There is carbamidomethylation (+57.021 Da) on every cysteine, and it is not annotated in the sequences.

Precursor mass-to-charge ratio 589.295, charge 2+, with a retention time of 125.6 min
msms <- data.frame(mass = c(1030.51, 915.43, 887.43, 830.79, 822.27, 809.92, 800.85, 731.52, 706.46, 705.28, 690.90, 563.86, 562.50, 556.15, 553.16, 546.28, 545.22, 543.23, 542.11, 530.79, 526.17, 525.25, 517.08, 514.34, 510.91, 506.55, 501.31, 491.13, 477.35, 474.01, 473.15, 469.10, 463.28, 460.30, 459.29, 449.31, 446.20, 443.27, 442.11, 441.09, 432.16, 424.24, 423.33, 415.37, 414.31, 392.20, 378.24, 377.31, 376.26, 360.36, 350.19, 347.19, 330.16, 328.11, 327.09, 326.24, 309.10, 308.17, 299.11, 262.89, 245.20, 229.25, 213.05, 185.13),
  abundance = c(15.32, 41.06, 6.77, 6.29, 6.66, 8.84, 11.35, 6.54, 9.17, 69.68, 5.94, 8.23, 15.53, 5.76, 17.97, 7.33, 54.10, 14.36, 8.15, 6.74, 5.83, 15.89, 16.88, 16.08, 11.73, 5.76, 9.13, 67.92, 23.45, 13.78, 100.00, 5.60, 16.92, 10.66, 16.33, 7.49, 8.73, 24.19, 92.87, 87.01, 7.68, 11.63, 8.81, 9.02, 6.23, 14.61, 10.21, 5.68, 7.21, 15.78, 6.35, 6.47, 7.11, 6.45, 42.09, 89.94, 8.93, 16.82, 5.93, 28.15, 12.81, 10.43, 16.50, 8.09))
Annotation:
* 473.15 = y_4+
* 705.28 = b_6+
* 491.13 = b_4+
* 915.43 = b_8+
* 262.89 = y_2+
* 463.28 = a_4+
* 213.05 = b_2+
* 1030.51 = b_9+
* 474.01 = y_4+ isotope
* 706.46 = b_6+ isotope
* 185.13 = a_2+
* 376.26 = y_3+
* 887.43 = a_8+
Best hit: VLFMVDPIDE
Estimated probability: 0.99
Not ruled out: n/a
Mods: none; Elemental formula: C54H84N10O17S; Cleavages seen: 6 of 9; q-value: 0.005; Taxon: Schizosaccharomyces pombe; Observed mass: 1176.575 Da; Specificity: one end was not made by the enzyme; Order taken from the database: V1-L2, F3-M4, V5-D6

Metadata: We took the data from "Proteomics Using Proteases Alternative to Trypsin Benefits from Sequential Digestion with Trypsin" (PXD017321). Sample organism: Schizosaccharomyces pombe OY26. The study compares proteases alternative to trypsin (elastase, AspN, GluC, chymotrypsin, proteinase K), alone or in sequential digestion with trypsin, for protein identification and sequence coverage in fission yeast whole cell lysates. The runs deposited here are replicate digests of one lysate with AspN or GluC. Sample conditions: strain: oy26; material: whole cell lysate; extract: in-gel digest with GluC. The proteins were cleaved with Glu-C. The peptide ions were fragmented by CID; the mass spectrometer was LTQ Orbitrap Elite. Fragment m/z values are accurate only to about 0.5.